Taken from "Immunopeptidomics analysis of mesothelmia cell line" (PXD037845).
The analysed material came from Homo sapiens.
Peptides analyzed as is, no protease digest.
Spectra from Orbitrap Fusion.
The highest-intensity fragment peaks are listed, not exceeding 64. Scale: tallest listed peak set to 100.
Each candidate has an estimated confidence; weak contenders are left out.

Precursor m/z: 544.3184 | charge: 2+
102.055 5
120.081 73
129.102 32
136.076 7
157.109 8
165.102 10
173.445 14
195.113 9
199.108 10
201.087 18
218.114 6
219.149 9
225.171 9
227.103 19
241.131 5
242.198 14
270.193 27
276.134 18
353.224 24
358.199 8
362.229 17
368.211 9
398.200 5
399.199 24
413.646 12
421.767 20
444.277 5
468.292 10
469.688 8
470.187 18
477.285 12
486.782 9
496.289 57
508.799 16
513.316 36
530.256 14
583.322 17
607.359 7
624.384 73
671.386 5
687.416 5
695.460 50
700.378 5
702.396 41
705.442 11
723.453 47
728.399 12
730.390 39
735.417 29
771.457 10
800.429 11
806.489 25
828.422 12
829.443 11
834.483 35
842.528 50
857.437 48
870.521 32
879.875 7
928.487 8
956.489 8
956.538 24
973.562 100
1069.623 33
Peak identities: y2 +QA (218.11), b2 +RI (270.19), b4 +PE (496.29), b5 +K (624.38), b6 +V (723.45), b6++ (362.23), b7 +F (870.52), y2-NH3 (201.09), y7-H2O (800.43), b5-NH3 (607.36), b6-H2O (705.44), b6-H2O++ (353.22), a2 (242.20), a4 (468.29), a6 (695.46), a7 (842.53), imm(E) (102.06), imm(F) (120.08)
Call: RIPEKVFQA
Posterior probability: 99%
Mods: none; Elemental formula: C50H82N14O13; Calculated monoisotopic mass: 1086.6186 Da; Mass error: +3.4 ppm; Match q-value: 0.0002; From protein: Large ribosomal subunit protein uL30m (MRPL30, Q8TCC3); Protein positions: 40-48; Taxon: Homo sapiens; Precursor neutral mass: 1086.622 Da